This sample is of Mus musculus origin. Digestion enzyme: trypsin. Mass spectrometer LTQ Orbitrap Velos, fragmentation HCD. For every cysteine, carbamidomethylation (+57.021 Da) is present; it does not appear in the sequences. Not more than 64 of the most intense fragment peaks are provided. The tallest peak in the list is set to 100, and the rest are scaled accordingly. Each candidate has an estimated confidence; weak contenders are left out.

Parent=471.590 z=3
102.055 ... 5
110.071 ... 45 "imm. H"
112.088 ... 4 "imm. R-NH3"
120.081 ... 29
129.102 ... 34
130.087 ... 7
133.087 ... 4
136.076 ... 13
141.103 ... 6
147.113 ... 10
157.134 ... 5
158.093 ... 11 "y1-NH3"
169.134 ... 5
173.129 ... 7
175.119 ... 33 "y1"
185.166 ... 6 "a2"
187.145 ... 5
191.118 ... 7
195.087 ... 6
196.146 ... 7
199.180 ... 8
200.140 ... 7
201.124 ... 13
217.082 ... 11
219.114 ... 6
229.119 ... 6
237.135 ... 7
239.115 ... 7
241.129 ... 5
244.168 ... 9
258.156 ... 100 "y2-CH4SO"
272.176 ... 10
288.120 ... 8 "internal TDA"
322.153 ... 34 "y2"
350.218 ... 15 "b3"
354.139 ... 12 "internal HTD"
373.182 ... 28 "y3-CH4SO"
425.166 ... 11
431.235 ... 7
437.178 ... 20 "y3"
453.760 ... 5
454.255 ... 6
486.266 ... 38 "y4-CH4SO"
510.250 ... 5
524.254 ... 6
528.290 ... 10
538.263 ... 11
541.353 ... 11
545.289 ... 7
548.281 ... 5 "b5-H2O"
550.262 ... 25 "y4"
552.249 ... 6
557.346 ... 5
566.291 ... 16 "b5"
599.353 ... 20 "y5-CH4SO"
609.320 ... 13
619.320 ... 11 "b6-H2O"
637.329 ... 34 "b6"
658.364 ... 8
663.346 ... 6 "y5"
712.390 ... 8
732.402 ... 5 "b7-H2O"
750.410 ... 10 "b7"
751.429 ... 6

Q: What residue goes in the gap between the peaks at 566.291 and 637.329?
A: Peak-to-peak difference 71.038; matches alanine (A), residue mass 71.037.

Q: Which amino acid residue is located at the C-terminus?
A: R, arginine.

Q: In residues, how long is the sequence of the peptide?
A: The peptide is 12 residues long.

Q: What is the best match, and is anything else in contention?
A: IVHTDALIIDM(ox)R
Match confidence: 99%
Runners-up: none found

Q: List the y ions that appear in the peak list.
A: y1, y2, y3, y4 and y5.